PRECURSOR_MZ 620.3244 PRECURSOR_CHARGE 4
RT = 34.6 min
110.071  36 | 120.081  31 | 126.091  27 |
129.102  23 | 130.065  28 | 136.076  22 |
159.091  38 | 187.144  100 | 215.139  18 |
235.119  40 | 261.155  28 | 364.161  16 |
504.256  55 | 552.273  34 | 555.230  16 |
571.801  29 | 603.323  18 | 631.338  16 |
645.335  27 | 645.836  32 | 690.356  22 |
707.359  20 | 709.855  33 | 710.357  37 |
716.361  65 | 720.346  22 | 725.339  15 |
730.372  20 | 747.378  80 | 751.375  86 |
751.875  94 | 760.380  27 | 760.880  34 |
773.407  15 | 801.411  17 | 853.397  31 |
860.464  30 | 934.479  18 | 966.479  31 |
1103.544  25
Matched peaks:
555.230,y4
725.339,y5
853.397,y6
966.479,y7
1103.544,y8
552.273,y8++
716.361,y12++
215.139,b2
934.479,b8
603.323,b11++
707.359,y12-H2O++
187.144,a2
364.161,int PHE
720.346,int PHELGW
110.071,immonium H
126.091,immonium K(ac)-NH3
136.076,immonium Y
159.091,immonium W
Peptide call: TIPHELGWIGTAVHLQK(+42.01)GC(+57.02)YR (0.90)
Modifications: acetylation on K17 and carbamidomethylation on C19
Formula: C112H172N32O30S
Error: +1.9 ppm
Intensity explained: 41%
Bond coverage: 9 of 20
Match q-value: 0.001
From protein: GCVT N-terminal domain-containing protein (SCO4181, Q9K4F7)
Position in protein: 207-227
Taxon: Streptomyces coelicolor
Neutral mass: 2477.268 Da

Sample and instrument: The sample was obtained from Streptomyces coelicolor. The sample: strain: M145; material: mycelium cells; medium: TSB with 50 mM glucose; time: log phase, 2 days. Proteins were subjected to digestion with trypsin. Data were collected with HCD fragmentation on Q Exactive HF-X.